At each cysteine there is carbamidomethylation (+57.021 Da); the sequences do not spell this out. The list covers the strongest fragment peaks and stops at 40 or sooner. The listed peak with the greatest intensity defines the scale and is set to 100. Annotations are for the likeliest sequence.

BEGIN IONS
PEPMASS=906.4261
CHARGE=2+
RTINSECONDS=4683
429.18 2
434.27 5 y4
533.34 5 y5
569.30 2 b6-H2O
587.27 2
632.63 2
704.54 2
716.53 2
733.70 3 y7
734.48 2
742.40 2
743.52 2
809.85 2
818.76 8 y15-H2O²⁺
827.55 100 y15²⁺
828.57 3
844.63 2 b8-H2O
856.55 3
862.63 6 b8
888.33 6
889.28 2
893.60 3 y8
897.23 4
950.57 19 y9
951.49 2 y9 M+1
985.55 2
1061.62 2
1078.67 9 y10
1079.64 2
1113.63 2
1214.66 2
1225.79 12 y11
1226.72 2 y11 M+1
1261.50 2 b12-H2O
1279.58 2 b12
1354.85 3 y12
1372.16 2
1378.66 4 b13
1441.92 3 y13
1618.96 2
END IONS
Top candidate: SAPDSEFQGCTVVSSLK (near certain)
PTMs: only the fixed ones
Molecular formula: C76H122N20O29S
Precursor error: -1.7 ppm
Bond coverage: 10 of 16
Measured neutral mass: 1810.838 Da
Peptide ends: one end was not made by the enzyme

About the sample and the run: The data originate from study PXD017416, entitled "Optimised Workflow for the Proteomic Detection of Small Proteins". The sample material stems from Bacillus subtilis subsp. subtilis str. 168. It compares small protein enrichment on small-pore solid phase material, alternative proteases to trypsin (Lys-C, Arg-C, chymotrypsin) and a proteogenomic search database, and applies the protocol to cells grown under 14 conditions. The sample: strain: 168 trp+; material: cells; extract: trypsin digest; method: LTQ Orbitrap Elite, CID. Proteins were cut into peptides with trypsin. Fragmentation technique: CID. MS2 resolution: low (0.5 m/z tolerance).